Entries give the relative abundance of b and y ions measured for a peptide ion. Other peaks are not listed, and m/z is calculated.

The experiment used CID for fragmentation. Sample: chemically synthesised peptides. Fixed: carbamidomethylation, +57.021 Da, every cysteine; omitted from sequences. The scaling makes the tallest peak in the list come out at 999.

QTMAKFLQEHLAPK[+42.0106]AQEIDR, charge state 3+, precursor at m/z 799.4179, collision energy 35
- 403.2299 | 30 <y3>;
- 432.1911 | 20 <b4>;
- 499.7669 | 230 <y8²⁺>;
- 532.2725 | 20 <y4>;
- 535.2855 | 70 <y9²⁺>;
- 560.2861 | 10 <b5>;
- 591.8275 | 20 <y10²⁺>;
- 607.8030 | 70 <b10²⁺>;
- 660.3311 | 110 <y5>;
- 664.3450 | 150 <b11²⁺>;
- 699.8635 | 250 <b12²⁺>;
- 707.3545 | 50 <b6>;
- 724.8782 | 50 <y12²⁺>;
- 731.3682 | 80 <y6>;
- 748.3900 | 20 <b13²⁺>;
- 788.9075 | 150 <y13²⁺>;
- 820.4386 | 10 <b7>;
- 833.4427 | 30 <b14²⁺>;
- 845.4496 | 70 <y14²⁺>;
- 868.9612 | 20 <b15²⁺>;
- 901.4738 | 50 <y7>;
- 918.9838 | 230 <y15²⁺>;
- 932.9905 | 10 <b16²⁺>;
- 948.4971 | 20 <b8>;
- 983.0312 | 120 <y16²⁺>;
- 997.5118 | 30 <b17²⁺>;
- 998.5266 | 999 <y8>;
- 1018.5498 | 100 <y17²⁺>;
- 1054.0538 | 10 <b18²⁺>;
- 1069.5636 | 500 <y9>;
- 1077.5398 | 40 <b9>;
- 1084.0701 | 180 <y18²⁺>;
- 1111.5674 | 60 <b19²⁺>;
- 1134.5939 | 20 <y19²⁺>;
- 1182.6477 | 110 <y10>;
- 1214.5986 | 20 <b10>;
- 1398.7198 | 20 <b12>

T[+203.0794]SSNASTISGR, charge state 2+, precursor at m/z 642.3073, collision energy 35
- 232.1404 | 160 <y2>;
- 319.1725 | 999 <y3>;
- 392.1664 | 90 <b2>;
- 432.2565 | 280 <y4>;
- 446.7278 | 779 <y9²⁺>;
- 490.2438 | 100 <y10²⁺>;
- 533.3042 | 490 <y5>;
- 593.2413 | 120 <b4>;
- 620.3362 | 759 <y6>;
- 664.2784 | 40 <b5>;
- 691.3734 | 250 <y7>;
- 805.4163 | 220 <y8>;
- 852.3582 | 160 <b7>;
- 892.4483 | 509 <y9>;
- 965.4422 | 50 <b8>;
- 979.4803 | 10 <y10>;
- 1052.4742 | 30 <b9>

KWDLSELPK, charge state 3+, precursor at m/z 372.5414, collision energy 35
- 147.1128 | 80 <y1>;
- 158.0944 | 20 <b2²⁺>;
- 179.1284 | 30 <y3²⁺>;
- 215.6079 | 20 <b3²⁺>;
- 243.6497 | 260 <y4²⁺>;
- 244.1656 | 300 <y2>;
- 272.1499 | 50 <b4²⁺>;
- 287.1658 | 290 <y5²⁺>;
- 315.1815 | 999 <b2>;
- 343.7078 | 509 <y6²⁺>;
- 357.2496 | 659 <y3>;
- 380.1872 | 80 <b6²⁺>;
- 401.2213 | 20 <y7²⁺>;
- 430.2085 | 220 <b3>;
- 436.7292 | 200 <b7²⁺>;
- 485.2556 | 190 <b8²⁺>;
- 486.2922 | 849 <y4>;
- 494.2609 | 50 <y8²⁺>;
- 543.2925 | 609 <b4>;
- 573.3243 | 180 <y5>;
- 630.3246 | 150 <b5>;
- 759.3672 | 70 <b6>

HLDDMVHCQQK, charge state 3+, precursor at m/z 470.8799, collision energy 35
- 147.1128 | 86 <y1>;
- 183.5922 | 25 <b3²⁺>;
- 202.1186 | 12 <y3²⁺>;
- 241.1057 | 25 <b4²⁺>;
- 251.1503 | 333 <b2>;
- 275.1714 | 37 <y2>;
- 282.1339 | 160 <y4²⁺>;
- 306.6259 | 12 <b5²⁺>;
- 350.6634 | 999 <y5²⁺>;
- 356.1602 | 37 <b6²⁺>;
- 366.1772 | 111 <b3>;
- 400.1976 | 222 <y6²⁺>;
- 403.2299 | 86 <y3>;
- 424.6896 | 370 <b7²⁺>;
- 465.7178 | 173 <y7²⁺>;
- 481.2041 | 370 <b4>;
- 504.7049 | 74 <b8²⁺>;
- 523.2313 | 370 <y8²⁺>;
- 563.2606 | 740 <y4>;
- 568.7343 | 222 <b9²⁺>;
- 580.7448 | 826 <y9²⁺>;
- 612.2446 | 395 <b5>;
- 632.7635 | 579 <b10²⁺>;
- 637.2868 | 925 <y10²⁺>;
- 700.3195 | 740 <y5>;
- 711.3130 | 481 <b6>;
- 799.3879 | 62 <y6>;
- 848.3719 | 49 <b7>

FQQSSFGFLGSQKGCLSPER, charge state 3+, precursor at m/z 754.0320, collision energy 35
- 276.1343 | 120 <b2>;
- 401.2143 | 10 <y3>;
- 404.1928 | 40 <b3>;
- 473.7424 | 20 <y8²⁺>;
- 488.2463 | 20 <y4>;
- 491.2249 | 20 <b4>;
- 578.2569 | 10 <b5>;
- 581.2877 | 30 <y10²⁺>;
- 601.3304 | 20 <y5>;
- 609.7984 | 90 <y11²⁺>;
- 666.3405 | 40 <y12²⁺>;
- 725.3253 | 30 <b6>;
- 739.8746 | 30 <y13²⁺>;
- 768.3854 | 140 <y14²⁺>;
- 818.3825 | 40 <y7>;
- 841.9196 | 130 <y15²⁺>;
- 885.4356 | 140 <y16²⁺>;
- 886.9249 | 50 <b16²⁺>;
- 929.4152 | 410 <b8>;
- 930.4409 | 170 <b17²⁺>;
- 992.9809 | 999 <y18²⁺>;
- 1043.4885 | 10 <b19²⁺>;
- 1057.0103 | 10 <y19²⁺>;
- 1099.5208 | 10 <b10>

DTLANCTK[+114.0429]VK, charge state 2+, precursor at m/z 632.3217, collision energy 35
- 217.0819 | 40 <b2>;
- 246.1812 | 90 <y2>;
- 330.1660 | 190 <b3>;
- 401.2031 | 200 <b4>;
- 432.2238 | 80 <y6²⁺>;
- 467.7424 | 150 <y7²⁺>;
- 488.3191 | 130 <y3>;
- 509.7347 | 10 <b8²⁺>;
- 515.2460 | 170 <b5>;
- 524.2844 | 669 <y8²⁺>;
- 559.2690 | 10 <b9²⁺>;
- 574.8082 | 480 <y9²⁺>;
- 589.3668 | 240 <y4>;
- 675.2767 | 70 <b6>;
- 749.3975 | 370 <y5>;
- 776.3243 | 40 <b7>;
- 863.4404 | 999 <y6>;
- 934.4775 | 659 <y7>;
- 1018.4622 | 80 <b8>;
- 1047.5615 | 70 <y8>;
- 1117.5306 | 220 <b9>

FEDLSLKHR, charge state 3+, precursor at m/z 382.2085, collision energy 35
- 175.1190 | 30 <y1>;
- 277.1183 | 160 <b2>;
- 312.1779 | 70 <y2>;
- 320.6981 | 50 <y5²⁺>;
- 377.2401 | 40 <y6²⁺>;
- 392.1452 | 30 <b3>;
- 434.7536 | 999 <y7²⁺>;
- 440.2728 | 20 <y3>;
- 485.7533 | 10 <b8²⁺>;
- 499.2749 | 400 <y8²⁺>

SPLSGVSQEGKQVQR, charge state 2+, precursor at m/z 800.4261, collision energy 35
- 298.1761 | 70 <b3>;
- 303.1775 | 60 <y2>;
- 385.2082 | 40 <b4>;
- 402.2459 | 110 <y3>;
- 422.7354 | 10 <y7²⁺>;
- 442.2296 | 60 <b5>;
- 486.7647 | 10 <y8²⁺>;
- 530.3045 | 370 <y4>;
- 541.2980 | 140 <b6>;
- 579.8149 | 60 <y10²⁺>;
- 599.8068 | 20 <b12²⁺>;
- 608.3256 | 150 <y11²⁺>;
- 628.3301 | 40 <b7>;
- 649.3409 | 20 <b13²⁺>;
- 651.8417 | 490 <y12²⁺>;
- 658.3995 | 110 <y5>;
- 708.3837 | 220 <y13²⁺>;
- 713.3702 | 50 <b14²⁺>;
- 715.4210 | 559 <y6>;
- 756.3887 | 220 <b8>;
- 844.4636 | 320 <y7>;
- 885.4312 | 140 <b9>;
- 942.4527 | 30 <b10>;
- 972.5221 | 230 <y8>;
- 1059.5542 | 999 <y9>;
- 1070.5476 | 120 <b11>;
- 1158.6226 | 120 <y10>;
- 1198.6062 | 90 <b12>;
- 1215.6440 | 280 <y11>;
- 1297.6747 | 80 <b13>;
- 1302.6760 | 260 <y12>;
- 1415.7601 | 50 <y13>;
- 1425.7333 | 90 <b14>

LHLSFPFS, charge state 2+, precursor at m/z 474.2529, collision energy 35
- 253.1183 | 62 <y2>;
- 348.1974 | 562 <b6²⁺>;
- 350.1711 | 437 <y3>;
- 364.2343 | 42 <b3>;
- 417.7109 | 62 <y7²⁺>;
- 421.7316 | 999 <b7²⁺>;
- 451.2664 | 146 <b4>;
- 497.2395 | 42 <y4>;
- 598.3348 | 437 <b5>;
- 695.3875 | 125 <b6>;
- 697.3555 | 21 <y6>;
- 842.4559 | 437 <b7>

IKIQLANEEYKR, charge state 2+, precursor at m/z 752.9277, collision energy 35
- 242.1863 | 130 <b2>;
- 303.2139 | 30 <y2>;
- 355.2704 | 180 <b3>;
- 455.7715 | 10 <b8²⁺>;
- 466.2773 | 260 <y3>;
- 483.3289 | 70 <b4>;
- 511.7669 | 120 <y8²⁺>;
- 575.7962 | 80 <y9²⁺>;
- 595.3198 | 160 <y4>;
- 596.4130 | 150 <b5>;
- 632.3383 | 999 <y10²⁺>;
- 667.4501 | 90 <b6>;
- 696.3857 | 490 <y11²⁺>;
- 724.3624 | 130 <y5>;
- 781.4930 | 40 <b7>;
- 838.4053 | 470 <y6>;
- 909.4424 | 959 <y7>;
- 910.5356 | 430 <b8>;
- 1022.5266 | 729 <y8>;
- 1039.5782 | 90 <b9>;
- 1150.5851 | 619 <y9>;
- 1202.6416 | 50 <b10>;
- 1263.6692 | 500 <y10>;
- 1330.7366 | 160 <b11>